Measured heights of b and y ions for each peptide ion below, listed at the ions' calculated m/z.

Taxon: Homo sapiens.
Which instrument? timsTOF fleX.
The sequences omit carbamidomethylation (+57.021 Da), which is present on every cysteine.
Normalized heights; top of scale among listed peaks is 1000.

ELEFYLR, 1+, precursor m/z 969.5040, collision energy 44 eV
372.177 / 1000 b3
519.245 / 971 b4
598.335 / 725 y4
682.308 / 739 b5
840.461 / 667 y6

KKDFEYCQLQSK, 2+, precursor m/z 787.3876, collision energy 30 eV
372.224 / 515 b3
519.293 / 427 b4
603.346 / 824 y5
648.335 / 1000 b5
763.377 / 574 y6
811.398 / 353 b6
926.440 / 559 y7
1202.551 / 603 y9
1340.630 / 868 b10

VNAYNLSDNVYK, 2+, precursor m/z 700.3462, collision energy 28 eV
285.156 / 304 b3
310.176 / 354 y2
409.245 / 243 y3
448.219 / 332 b4
562.262 / 398 b5
638.314 / 166 y5
675.346 / 668 b6
725.346 / 1000 y6
838.430 / 591 y7
877.405 / 199 b8
952.473 / 287 y8
1090.516 / 354 b10
1115.537 / 370 y9
1186.574 / 260 y10
1253.580 / 50 b11
1300.617 / 282 y11

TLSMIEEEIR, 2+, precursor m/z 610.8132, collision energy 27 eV
215.139 / 170 b2
302.171 / 343 b3
417.246 / 29 y3
433.212 / 144 b4
546.288 / 163 y4
546.296 / 228 b5
675.331 / 1000 y5
675.338 / 250 b6
788.415 / 574 y6
919.455 / 144 y7
933.423 / 240 b8
1006.487 / 737 y8

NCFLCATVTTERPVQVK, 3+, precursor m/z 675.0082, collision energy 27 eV
275.081 / 488 b2
422.149 / 1000 b3
535.233 / 626 b4
664.880 / 518 y12^2
695.264 / 199 b5
726.462 / 235 y6
744.896 / 512 y13^2
801.438 / 663 y14^2
855.505 / 446 y7
874.972 / 367 y15^2
956.552 / 476 y8
1156.668 / 283 y10